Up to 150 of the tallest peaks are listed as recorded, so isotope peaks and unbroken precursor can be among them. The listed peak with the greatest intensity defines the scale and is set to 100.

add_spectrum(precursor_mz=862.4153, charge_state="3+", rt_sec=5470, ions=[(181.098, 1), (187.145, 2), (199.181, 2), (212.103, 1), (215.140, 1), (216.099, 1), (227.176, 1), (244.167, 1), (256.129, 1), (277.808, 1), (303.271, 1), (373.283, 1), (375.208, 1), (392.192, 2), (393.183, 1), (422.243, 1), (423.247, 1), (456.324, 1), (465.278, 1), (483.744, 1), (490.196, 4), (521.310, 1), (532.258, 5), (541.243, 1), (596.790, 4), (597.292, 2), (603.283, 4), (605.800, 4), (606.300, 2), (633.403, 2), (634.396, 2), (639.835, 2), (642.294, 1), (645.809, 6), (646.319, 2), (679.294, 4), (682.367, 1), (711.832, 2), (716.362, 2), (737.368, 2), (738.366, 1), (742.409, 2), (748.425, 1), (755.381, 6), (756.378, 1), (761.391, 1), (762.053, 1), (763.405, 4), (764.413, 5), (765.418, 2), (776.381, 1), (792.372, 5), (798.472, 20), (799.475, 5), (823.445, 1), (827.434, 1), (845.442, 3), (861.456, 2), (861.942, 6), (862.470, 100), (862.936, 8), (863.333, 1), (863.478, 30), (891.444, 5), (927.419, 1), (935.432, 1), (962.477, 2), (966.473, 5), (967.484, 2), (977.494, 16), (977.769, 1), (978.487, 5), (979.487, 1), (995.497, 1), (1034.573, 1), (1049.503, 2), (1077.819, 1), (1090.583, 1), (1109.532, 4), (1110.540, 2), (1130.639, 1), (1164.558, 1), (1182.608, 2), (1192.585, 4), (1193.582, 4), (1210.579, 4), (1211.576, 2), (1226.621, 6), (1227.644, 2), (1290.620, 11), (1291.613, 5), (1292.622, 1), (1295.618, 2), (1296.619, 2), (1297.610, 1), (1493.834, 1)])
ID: PASMPGTLPNPTMPGSSAVLM(ox)PMER [95%]
Elemental formula: C109H181N29O35S4; Precursor error: +3.2 ppm; Cleavages seen: 13 of 24; Stretches of unproven order: P1-S3, M4-G6, P9-N10, P11-T12, P14-S16, P22-R25
Ions assigned: y4 = 532.258 | y5 = 679.294 | y6 = 792.372 | y7 = 891.444 | y8 = 962.477 | y9 = 1049.503 | y12 = 1290.620 | y12^2 = 645.809 | b3 = 256.129 | b6 = 541.243 | b7 = 642.294 | b8 = 755.381 | b10 = 966.473 | b12 = 1164.558 | b13 = 1295.618 | y12-CH4SO = 1226.621 | b8-H2O = 737.368 | LPNP internal = 422.243 | b8-H2O M+1 = 738.366 | b8 M+1 = 756.378 | b10 M+1 = 967.484 | y12 M+1 = 1291.613 | y12 M+2 = 1292.622 | b13 M+1 = 1296.619

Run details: Sample from Homo sapiens. Sample details: strain: U2OS; extract: His10-SUMO-2 conjugate purification (denaturing). Fragmented using HCD.